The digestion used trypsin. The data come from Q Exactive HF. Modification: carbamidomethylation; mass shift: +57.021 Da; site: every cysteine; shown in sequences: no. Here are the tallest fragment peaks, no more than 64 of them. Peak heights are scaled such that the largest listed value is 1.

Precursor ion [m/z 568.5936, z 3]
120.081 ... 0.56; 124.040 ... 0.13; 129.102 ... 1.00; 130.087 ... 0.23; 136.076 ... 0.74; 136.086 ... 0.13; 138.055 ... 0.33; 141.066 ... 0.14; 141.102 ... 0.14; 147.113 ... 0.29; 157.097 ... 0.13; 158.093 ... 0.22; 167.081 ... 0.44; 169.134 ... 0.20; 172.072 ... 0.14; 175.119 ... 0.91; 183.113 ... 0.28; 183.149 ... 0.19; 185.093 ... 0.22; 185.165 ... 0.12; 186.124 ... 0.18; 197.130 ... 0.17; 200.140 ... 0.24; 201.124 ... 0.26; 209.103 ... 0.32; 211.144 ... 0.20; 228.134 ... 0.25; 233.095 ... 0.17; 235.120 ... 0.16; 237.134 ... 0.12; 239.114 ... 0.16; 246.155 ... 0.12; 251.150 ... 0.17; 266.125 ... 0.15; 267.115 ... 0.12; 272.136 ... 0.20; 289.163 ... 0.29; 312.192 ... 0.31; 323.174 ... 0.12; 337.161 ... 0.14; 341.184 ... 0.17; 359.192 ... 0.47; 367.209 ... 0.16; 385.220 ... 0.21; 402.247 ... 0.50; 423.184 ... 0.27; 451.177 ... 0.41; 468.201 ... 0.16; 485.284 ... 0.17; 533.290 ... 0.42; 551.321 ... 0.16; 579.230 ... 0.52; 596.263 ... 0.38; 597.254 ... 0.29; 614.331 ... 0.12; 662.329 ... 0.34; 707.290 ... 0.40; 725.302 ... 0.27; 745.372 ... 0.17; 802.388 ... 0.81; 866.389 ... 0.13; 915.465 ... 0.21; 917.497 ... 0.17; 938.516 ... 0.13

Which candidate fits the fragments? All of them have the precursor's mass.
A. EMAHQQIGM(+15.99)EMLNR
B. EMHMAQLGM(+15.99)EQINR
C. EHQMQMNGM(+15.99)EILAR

A
Matched ions (b and y): 8 for A, 3 for B and 2 for C.

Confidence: 99%
Fragment ions: y1 at 175.119, y2 at 289.163, y3 at 402.247, y4 at 533.290, y5 at 662.329, y7 at 866.389, b5 at 597.254, b6 at 725.302, y1-NH3 at 158.093, y2-NH3 at 272.136, y3-NH3 at 385.220, y6-CH4SO at 745.372, y7-CH4SO at 802.388, b4-H2O at 451.177, b5-H2O at 579.230, b6-H2O at 707.290, a2 at 233.095, int. AHQ at 337.161, int. MAHQ at 468.201